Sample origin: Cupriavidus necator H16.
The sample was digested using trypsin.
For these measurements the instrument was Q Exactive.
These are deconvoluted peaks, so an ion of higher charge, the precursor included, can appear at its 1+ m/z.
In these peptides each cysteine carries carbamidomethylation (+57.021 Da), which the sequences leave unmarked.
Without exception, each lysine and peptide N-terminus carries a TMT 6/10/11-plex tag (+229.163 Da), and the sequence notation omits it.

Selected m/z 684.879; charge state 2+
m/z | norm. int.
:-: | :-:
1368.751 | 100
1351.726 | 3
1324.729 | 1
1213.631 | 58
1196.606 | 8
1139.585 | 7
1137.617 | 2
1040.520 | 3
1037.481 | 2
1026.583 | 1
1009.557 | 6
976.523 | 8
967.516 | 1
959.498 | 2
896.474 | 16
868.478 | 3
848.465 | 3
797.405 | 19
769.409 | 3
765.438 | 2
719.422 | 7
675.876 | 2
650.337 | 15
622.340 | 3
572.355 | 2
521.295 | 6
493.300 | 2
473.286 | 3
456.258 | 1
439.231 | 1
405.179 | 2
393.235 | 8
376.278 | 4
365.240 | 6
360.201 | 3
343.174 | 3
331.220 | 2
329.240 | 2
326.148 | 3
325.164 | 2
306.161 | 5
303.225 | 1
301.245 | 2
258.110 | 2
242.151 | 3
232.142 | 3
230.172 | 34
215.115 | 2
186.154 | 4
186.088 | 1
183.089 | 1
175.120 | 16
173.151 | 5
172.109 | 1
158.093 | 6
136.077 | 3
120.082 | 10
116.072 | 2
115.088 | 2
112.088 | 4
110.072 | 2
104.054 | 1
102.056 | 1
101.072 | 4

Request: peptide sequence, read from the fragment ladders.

Converting the precursor at m/z 684.879 (2+) to neutral mass gives 1367.743 Da.

Reading from the C-terminal end, the y series starts at water plus a proton (19.018):
y1 175.120: +156.102 = R
y2 232.142: +57.022 = G
y3 360.201: +128.059 = Q
y4 473.286: +113.085 = L/I
y5 572.355: +99.069 = V
y6 719.422: +147.067 = F
y7 848.465: +129.043 = E
y8 976.523: +128.058 = Q
Spacing between the final y ion and MH+: 392.23 = Y with the terminal +229.16

Series: b; read from: N-terminus; start: a proton (1.007):
b1 393.235: +392.228 = Y with the terminal +229.16
b2 521.295: +128.060 = Q
b3 650.337: +129.042 = E
b4 797.405: +147.068 = F
b5 896.474: +99.069 = V
b6 1009.557: +113.083 = L/I
b7 1137.617: +128.060 = Q
Last b -> MH+ - H2O (whole peptide): 213.12 = a gap that may be G + R, or N + V (this step gives no order)

Match = YQEFVLQGR, mass (calc.) = 1367.740 Da. Note that the steps do not separate L from I.

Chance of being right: 99%
Identified fragments: 101.072 = imm. Q, 102.056 = imm. E, 112.088 = imm. R-17, 120.082 = imm. F, 136.077 = imm. Y, 158.093 = y1-17, 175.120 = y1, 215.115 = y2-17, 230.172 = intact tag, 232.142 = y2, 343.174 = y3-17, 360.201 = y3, 365.240 = a1, 393.235 = b1, 405.179 = int(QEF), 456.258 = y4-17, 473.286 = y4, 493.300 = a2, 521.295 = b2, 572.355 = y5, 622.340 = a3, 650.337 = b3, 675.876 = parent-18^2, 719.422 = y6, 769.409 = a4, 797.405 = b4, 848.465 = y7, 868.478 = a5, 896.474 = b5, 959.498 = y8-17, 976.523 = y8, 1009.557 = b6, 1137.617 = b7, 1368.751 = parent